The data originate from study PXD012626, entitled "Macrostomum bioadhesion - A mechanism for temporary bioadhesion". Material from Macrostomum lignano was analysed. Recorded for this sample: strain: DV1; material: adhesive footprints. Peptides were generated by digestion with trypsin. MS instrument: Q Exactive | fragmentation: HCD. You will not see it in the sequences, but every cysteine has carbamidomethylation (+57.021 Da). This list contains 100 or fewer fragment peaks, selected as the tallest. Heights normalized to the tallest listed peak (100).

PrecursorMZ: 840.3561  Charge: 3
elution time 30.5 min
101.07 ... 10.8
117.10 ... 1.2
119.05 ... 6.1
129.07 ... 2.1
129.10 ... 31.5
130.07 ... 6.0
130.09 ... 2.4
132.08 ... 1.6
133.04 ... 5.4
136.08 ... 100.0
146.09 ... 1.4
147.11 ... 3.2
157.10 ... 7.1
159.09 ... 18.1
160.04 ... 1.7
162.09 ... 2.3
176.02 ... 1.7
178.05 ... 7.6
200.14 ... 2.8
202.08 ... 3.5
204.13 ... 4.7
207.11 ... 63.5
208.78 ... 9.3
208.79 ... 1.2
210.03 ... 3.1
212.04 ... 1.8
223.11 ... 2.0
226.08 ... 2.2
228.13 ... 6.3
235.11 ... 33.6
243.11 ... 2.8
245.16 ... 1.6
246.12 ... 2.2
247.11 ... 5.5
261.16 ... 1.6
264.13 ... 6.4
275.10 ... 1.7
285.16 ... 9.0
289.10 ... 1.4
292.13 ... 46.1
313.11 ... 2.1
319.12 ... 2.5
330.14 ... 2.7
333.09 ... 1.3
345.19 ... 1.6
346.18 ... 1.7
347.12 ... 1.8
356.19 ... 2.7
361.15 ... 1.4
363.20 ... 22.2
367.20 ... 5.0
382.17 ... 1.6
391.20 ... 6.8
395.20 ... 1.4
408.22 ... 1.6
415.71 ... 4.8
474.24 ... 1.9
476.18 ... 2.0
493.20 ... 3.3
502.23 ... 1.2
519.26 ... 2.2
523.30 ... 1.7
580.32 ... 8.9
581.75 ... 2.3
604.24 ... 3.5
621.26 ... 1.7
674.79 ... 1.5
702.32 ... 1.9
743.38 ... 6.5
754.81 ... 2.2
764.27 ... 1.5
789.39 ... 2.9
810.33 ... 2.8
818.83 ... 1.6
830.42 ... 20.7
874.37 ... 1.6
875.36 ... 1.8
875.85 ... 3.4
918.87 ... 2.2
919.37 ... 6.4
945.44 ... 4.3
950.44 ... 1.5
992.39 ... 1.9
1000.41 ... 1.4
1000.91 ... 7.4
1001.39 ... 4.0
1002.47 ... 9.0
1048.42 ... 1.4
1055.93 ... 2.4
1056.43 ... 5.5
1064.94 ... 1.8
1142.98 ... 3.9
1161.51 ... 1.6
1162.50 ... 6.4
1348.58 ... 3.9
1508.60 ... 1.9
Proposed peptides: {"YAGVQYSNQCWCGN(+0.98)SYGRYGK": 0.99}
PTMs: deamidation on N14; Chemical formula: C109H151N31O35S2; Calculated monoisotopic mass: 2518.0430 Da; Mass error: +1.4 ppm; Bond coverage: 19 of 20; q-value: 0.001
Peak labels: 101.07 [Imm-Q] | 129.07 [internal AG] | 129.10 [y_1-H2O] | 130.09 [y_1-NH3] | 133.04 [Imm-C(cam)] | 136.08 [Imm-Y] | 147.11 [y_1] | 157.10 [internal GV] | 159.09 [Imm-W] | 200.14 [internal VQ-CO] | 202.08 [internal SN] | 204.13 [y_2] | 207.11 [a_2] | 228.13 [internal VQ] | 235.11 [b_2] | 243.11 [internal NQ] | 264.13 [a_3] | 285.16 [internal GVQ] | 289.10 [internal QC] | 292.13 [b_3] | 319.12 [internal CW-CO] | 330.14 [internal SNQ] | 333.09 [internal CGN(+0.98)] | 347.12 [internal CW] | 356.19 [internal AGVQ] | 363.20 [a_4] | 367.20 [y_3] | 391.20 [b_4] | 415.71 [y_7^2] | 493.20 [internal QYSN] | 502.23 [b_5-NH3] | 519.26 [b_5] | 523.30 [y_4] | 580.32 [y_5] | 581.75 [y_10^2] | 674.79 [y_11^2] | 743.38 [y_6] | 754.81 [y_12^2] | 810.33 [y_13-NH3^2] | 818.83 [y_13^2] | 830.42 [y_7] | 875.85 [y_14^2] | 919.37 [y_15^2] | 945.44 [y_8] | 992.39 [y_16-NH3^2] | 1000.91 [y_16^2] | 1002.47 [y_9] | 1055.93 [y_17-H2O^2] | 1056.43 [y_17-NH3^2] | 1064.94 [y_17^2] | 1142.98 [y_19^2] | 1162.50 [y_10] | 1348.58 [y_11] | 1508.60 [y_12]